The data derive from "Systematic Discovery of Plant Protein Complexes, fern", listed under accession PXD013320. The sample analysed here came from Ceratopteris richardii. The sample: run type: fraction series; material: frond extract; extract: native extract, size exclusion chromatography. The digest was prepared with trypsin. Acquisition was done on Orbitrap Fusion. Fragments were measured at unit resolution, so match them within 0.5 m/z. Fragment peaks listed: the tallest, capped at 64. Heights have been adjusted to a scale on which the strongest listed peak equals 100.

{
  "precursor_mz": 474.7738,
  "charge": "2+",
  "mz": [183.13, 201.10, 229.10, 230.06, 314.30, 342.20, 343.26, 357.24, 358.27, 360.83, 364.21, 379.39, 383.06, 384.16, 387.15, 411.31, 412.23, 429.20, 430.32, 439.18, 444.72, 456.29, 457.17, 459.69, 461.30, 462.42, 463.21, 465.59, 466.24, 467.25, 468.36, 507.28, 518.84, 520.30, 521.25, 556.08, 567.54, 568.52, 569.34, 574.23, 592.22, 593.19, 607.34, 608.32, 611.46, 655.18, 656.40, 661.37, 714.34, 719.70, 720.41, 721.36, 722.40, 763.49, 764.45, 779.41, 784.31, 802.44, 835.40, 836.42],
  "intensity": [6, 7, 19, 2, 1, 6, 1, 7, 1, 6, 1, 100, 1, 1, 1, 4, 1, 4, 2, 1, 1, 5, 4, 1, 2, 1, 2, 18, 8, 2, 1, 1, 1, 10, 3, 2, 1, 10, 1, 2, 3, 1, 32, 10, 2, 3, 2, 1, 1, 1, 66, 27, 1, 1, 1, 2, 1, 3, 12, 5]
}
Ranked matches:
#1 LDISYPIK (secure, 99%)
Modifications: none
Precursor error: +0.3 ppm
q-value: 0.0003
Protein: Alpha-1,4 glucan phosphorylase (KP509_11G073600, A0A8T2TR40)
Position in protein: 267-274
Organism: Ceratopteris richardii
Precursor neutral mass: 947.533 Da
Order not shown by the fragments: P6-I7
Peak assignments:
m/z 357.24: y3
m/z 520.30: y4
m/z 607.34: y5
m/z 720.41: y6
m/z 360.83: y6(2+)
m/z 835.40: y7
m/z 229.10: b2
m/z 342.20: b3
m/z 429.20: b4
m/z 592.22: b5
m/z 802.44: b7
m/z 411.31: b4-H2O
m/z 574.23: b5-H2O
m/z 201.10: a2
m/z 465.59: parent-H2O(2+)
m/z 358.27: y3+i
m/z 412.23: b4-H2O+i
m/z 521.25: y4+i
m/z 593.19: b5+i
m/z 608.32: y5+i
m/z 721.36: y6+i
m/z 836.42: y7+i